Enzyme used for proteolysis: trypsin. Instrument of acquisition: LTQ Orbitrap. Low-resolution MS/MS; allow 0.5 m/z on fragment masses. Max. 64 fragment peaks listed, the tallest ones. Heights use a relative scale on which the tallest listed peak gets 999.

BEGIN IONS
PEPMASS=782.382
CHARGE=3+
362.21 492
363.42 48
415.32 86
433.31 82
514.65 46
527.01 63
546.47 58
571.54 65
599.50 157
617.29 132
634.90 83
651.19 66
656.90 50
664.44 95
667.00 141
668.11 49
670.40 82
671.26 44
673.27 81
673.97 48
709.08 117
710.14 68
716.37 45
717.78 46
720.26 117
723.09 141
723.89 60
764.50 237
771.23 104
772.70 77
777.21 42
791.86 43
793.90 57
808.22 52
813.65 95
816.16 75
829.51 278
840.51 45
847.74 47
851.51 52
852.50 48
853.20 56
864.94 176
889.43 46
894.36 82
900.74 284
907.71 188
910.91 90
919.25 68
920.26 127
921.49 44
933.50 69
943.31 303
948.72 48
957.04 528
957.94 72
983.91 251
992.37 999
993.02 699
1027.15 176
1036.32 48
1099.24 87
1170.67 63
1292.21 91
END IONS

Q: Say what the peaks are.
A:
* 362.21 = y3 +SQK
* 433.31 = y4 +A
* 546.47 = y5 +L
* 617.29 = y6 +A
* 889.43 = b8
* 673.27 = b14 2+
* 723.09 = b15 2+ +V
* 793.90 = b17 2+ +AA
* 829.51 = b18 2+ +A
* 864.94 = b19 2+ +A
* 900.74 = b20 2+ +A
* 957.04 = b21 2+ +L
* 992.37 = b22 2+ +A
* 415.32 = y4-H2O
* 670.40 = y7-H2O
* 933.50 = b10-H3PO4
* 664.44 = b14-H2O 2+
* 673.97 = b15-H3PO4 2+
* 816.16 = b19-H3PO4 2+
* 851.51 = b20-H3PO4 2+
* 943.31 = b22-H3PO4 2+
* 1027.15 = b23-H2O 2+
* 671.26 = y7-H2O M+1

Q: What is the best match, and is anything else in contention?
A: LPS(ph)AGHMDAATAAAVAAAAALASQK
P(correct): 0.90
Could also be: LPSAGHMDAAT(ph)AAAVAAAAALASQK, probability 0.05
These differ only in where the modification sits.

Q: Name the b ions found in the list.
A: b8, b14, b15, b17, b18, b19, b20, b21 and b22.

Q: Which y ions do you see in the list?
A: y3, y4, y5 and y6.

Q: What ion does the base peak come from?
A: It is b22 2+ at m/z 992.37: the first 22 residues (LPSAGHMDAATAAAVAAAAALA), charge 2+.